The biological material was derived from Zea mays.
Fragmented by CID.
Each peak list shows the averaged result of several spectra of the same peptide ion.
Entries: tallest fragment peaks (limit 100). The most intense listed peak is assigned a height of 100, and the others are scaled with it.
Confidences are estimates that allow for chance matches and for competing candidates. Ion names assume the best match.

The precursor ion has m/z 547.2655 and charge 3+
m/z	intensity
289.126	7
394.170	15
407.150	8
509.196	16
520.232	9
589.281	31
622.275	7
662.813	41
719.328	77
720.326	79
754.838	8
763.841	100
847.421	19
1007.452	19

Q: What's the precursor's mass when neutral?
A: With 1.00728 as the proton mass, (m/z − 1.00728) × 3 = 1638.775 Da.

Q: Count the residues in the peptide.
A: 14 residues in total.

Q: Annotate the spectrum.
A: 394.170 y3 +C[Carbamidomethyl]SK, 509.196 y4 +D, 622.275 y5 +I, 719.328 y6 +P, 847.421 y7 +K, 1007.452 y8 +C[Carbamidomethyl], 589.281 y10^2+ +GL, 662.813 y11^2+ +F, 720.326 y12^2+ +D, 763.841 y13^2+ +S, 520.232 b5, 754.838 y13-18^2+, 289.126 C[Carbamidomethyl]K internal, 407.150 SDFG internal

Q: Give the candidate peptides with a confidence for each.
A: LSDFGLC[Carbamidomethyl]KPIDC[Carbamidomethyl]SK (secure)

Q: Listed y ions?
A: y3, y4, y5, y6, y7, y8, y10, y11, y12 and y13.

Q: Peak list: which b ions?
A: b5.

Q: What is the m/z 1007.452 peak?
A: At m/z 1007.452: y8, corresponding to the last 8 residues (CKPIDCSK), charge 1+.

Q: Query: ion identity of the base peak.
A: m/z 763.841 corresponds to y13^2+, i.e. the last 13 residues (SDFGLCKPIDCSK), charge 2+.